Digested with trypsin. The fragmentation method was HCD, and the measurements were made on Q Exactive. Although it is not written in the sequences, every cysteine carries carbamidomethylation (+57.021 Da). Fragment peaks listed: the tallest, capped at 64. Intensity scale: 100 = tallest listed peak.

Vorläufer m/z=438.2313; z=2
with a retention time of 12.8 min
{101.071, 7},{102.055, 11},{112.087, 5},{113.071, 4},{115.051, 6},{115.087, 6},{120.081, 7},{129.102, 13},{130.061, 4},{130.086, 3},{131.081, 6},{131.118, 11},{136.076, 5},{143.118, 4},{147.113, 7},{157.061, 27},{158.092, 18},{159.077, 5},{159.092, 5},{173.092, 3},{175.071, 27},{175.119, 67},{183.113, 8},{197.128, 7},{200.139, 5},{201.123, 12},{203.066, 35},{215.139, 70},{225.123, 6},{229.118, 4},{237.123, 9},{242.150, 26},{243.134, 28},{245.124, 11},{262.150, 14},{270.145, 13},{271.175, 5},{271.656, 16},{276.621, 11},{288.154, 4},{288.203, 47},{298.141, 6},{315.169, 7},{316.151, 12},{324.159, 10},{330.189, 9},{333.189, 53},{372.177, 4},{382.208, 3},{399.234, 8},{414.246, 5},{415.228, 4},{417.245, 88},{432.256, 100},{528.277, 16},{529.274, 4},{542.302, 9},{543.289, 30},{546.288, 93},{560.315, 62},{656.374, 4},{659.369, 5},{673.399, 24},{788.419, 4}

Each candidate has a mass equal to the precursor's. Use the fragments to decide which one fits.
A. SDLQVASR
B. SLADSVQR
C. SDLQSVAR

Final answer: A, SDLQVASR.

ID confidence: 99%
Annotation: 175.119 [y1]; 262.150 [y2]; 333.189 [y3]; 432.256 [y4]; 560.315 [y5]; 673.399 [y6]; 788.419 [y7]; 203.066 [b2]; 316.151 [b3]; 158.092 [y1-NH3]; 245.124 [y2-NH3]; 414.246 [y4-H2O]; 415.228 [y4-NH3]; 542.302 [y5-H2O]; 543.289 [y5-NH3]; 271.656 [y5-H2O²⁺]; 656.374 [y6-NH3]; 298.141 [b3-H2O]; 175.071 [a2]; 288.154 [a3]; 131.081 [int. AS-CO]; 159.077 [int. AS]; 201.123 [int. DL-CO]; 229.118 [int. DL]; 242.150 [int. LQ]; 101.071 [Q immonium]; 112.087 [R-NH3 immonium]